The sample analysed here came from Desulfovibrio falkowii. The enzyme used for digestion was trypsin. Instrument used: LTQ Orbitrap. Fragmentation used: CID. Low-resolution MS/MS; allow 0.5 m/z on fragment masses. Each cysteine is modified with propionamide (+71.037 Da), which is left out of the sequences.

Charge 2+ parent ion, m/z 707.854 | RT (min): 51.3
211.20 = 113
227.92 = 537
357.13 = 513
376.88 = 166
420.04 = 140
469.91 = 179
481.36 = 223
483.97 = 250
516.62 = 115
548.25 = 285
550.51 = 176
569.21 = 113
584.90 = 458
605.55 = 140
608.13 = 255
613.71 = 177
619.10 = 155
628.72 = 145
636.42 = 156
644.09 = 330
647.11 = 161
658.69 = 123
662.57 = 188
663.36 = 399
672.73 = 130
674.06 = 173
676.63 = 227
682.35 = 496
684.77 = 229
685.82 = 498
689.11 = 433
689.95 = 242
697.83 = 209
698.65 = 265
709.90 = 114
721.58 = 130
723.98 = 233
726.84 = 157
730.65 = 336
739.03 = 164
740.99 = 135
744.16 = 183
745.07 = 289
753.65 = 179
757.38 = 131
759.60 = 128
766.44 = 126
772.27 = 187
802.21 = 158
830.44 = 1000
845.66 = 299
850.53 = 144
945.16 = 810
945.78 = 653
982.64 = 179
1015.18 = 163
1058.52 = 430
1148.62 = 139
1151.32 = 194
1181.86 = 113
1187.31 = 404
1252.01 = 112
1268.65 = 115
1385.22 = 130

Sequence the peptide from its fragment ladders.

The uncharged mass of the precursor at m/z 707.854 (2+) is 1413.693 Da.

y series, C-terminal end first, starting from the mass of water plus a proton (19.018):
y? 420.04: +401.02 = a gap of unknown composition
y? 548.25: +128.21 = K/Q
y? 619.10: +70.85 = A
y? 830.44: +211.34 = a mass that would fit N + P
y? 945.16: +114.72 = D
y? 1058.52: +113.36 = L/I
y? 1187.31: +128.79 = E
Subtracting the last y ion from MH+: 227.39 = a mass that would fit A + R, or K/Q + V, or L/I + N

For the b series, read from the N-terminus and start from a proton (1.007):
b2 227.92: +226.91 = a mass that would fit A + R, or K/Q + V, or L/I + N
b3 357.13: +129.21 = E
b? 682.35: +325.22 = a gap of unknown composition
b? 1268.65: +586.30 = a gap of unknown composition
What is left from the last b ion to MH+ less water: 128.04 = K/Q

The complement of y 830.44 lies 97.08 from b 682.35: P
The complement of y 619.10 lies 114.26 from b 682.35: N
The complement of y 420.04 lies 272.98 from b 1268.65: a mass that would fit C(+71.04) + V, or S + W

That gives <gap 226.91>ELDPNA(K/Q)<gap 272.98>(K/Q); these steps do not settle the rest. I and L are not distinguished.

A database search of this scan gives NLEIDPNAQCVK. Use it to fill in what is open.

226.91 Da is NL, whose residues add up to 227.127.
272.98 Da is C(+71.04)V, whose residues add up to 273.115.
The whole peptide comes to 1413.692 Da, against 1413.693 measured.

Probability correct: 99%
Assigned peaks:
y3: 420.04
y4: 548.25
y5: 619.10
y7: 830.44
y8: 945.16
y9: 1058.52
y10: 1187.31
b2: 227.92
b3: 357.13
b6: 682.35
b11: 1268.65
b2-NH3: 211.20
precursor-H2O(2+): 698.65